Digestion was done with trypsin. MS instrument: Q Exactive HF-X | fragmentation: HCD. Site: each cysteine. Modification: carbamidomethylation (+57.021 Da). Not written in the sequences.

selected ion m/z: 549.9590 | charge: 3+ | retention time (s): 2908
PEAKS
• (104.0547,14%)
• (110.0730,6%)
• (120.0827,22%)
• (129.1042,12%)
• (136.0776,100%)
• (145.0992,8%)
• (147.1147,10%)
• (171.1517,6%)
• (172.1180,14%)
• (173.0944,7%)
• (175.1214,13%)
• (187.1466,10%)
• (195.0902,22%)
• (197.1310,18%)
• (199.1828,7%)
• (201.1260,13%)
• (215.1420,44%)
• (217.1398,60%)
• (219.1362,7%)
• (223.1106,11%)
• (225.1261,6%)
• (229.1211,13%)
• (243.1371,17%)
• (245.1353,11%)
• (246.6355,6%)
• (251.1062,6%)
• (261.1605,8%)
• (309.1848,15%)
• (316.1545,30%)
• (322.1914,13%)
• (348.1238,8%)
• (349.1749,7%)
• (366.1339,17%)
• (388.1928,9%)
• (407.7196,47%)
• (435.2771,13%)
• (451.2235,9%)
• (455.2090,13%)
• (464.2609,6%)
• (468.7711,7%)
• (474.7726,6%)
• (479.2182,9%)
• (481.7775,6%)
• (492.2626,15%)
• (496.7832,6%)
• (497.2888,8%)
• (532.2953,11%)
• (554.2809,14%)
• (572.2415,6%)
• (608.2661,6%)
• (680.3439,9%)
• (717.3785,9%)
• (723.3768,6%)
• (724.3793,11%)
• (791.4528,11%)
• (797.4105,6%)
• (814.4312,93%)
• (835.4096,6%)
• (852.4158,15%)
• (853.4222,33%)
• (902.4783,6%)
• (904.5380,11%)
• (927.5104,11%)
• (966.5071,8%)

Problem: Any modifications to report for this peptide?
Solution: Negative.

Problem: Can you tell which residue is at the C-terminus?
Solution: K = lysine.

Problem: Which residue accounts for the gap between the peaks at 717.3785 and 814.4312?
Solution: The two peaks differ by 97.0527; this matches proline (P), residue mass 97.0528.

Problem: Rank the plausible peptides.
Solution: ELYSDIIPGYHVNK [secure]

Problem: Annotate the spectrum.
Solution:
136.0776,immonium Y
814.4312,y7
407.7196,y7^2+
215.1420,a2
316.1545,int. SDI
243.1371,b2
366.1339,int. YSD
554.2809,int. PGYHV
455.2090,int. PGYH
129.1042,y1-H2O
927.5104,y8
147.1147,y1
479.2182,int. LYSD
388.1928,b3-H2O
717.3785,y6
497.2888,y4
348.1238,int. YSD-H2O
261.1605,y2
797.4105,y7-NH3
110.0730,immonium H
608.2661,b5
464.2609,y8^2+
225.1261,b2-H2O
Likely also present: MIEFNISDK, 2+, precursor 548.78. Ions: b2 245.1353, y3 349.1749, y6 723.3768, b7 835.4096, y7 852.4158